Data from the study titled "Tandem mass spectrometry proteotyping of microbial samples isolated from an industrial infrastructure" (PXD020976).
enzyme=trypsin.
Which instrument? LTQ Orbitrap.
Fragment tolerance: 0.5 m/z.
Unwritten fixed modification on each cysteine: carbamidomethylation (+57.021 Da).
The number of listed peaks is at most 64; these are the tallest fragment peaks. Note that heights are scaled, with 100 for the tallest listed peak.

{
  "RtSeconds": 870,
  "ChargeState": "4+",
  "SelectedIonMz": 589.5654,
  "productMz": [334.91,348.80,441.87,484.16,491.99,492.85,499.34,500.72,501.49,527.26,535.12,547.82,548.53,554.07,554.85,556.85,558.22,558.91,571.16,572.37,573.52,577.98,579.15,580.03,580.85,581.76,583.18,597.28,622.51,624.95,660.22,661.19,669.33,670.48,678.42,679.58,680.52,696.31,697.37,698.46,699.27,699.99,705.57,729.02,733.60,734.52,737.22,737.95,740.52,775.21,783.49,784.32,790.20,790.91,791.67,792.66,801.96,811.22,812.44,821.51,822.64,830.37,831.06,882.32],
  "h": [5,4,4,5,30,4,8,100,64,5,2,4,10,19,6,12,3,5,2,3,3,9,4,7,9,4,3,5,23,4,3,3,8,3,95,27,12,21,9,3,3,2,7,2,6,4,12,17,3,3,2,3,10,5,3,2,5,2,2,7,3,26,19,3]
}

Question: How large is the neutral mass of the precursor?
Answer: Take the m/z, subtract 1.00728, multiply what remains by 4, and you get 2354.232 Da.

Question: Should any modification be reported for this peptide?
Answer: No modification to report.

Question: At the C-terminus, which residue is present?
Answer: K = lysine.

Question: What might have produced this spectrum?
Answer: IKLELVGEDDAGDPKTGTAVAQK (0.99)

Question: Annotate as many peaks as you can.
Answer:
- 491.99: y15³⁺
- 500.72: y10²⁺
- 554.07: y17³⁺
- 556.85: b10²⁺
- 577.98: y12-H2O²⁺
- 622.51: y13²⁺
- 678.42: b13²⁺
- 696.31: b6
- 697.37: b6 iso1
- 737.22: y15²⁺ or b22³⁺
- 830.37: y17²⁺

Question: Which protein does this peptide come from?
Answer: Branched-chain amino acid ABC transporter substrate-binding protein (C0Q88_17500, A0A2N4TNV7, Ralstonia pickettii), residues 94 to 116; number of other genes with the same peptide: 2.

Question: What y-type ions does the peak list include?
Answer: y10, y13, y15 and y17.

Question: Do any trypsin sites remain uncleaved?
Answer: Yes: after K2 and K15 (2 in all).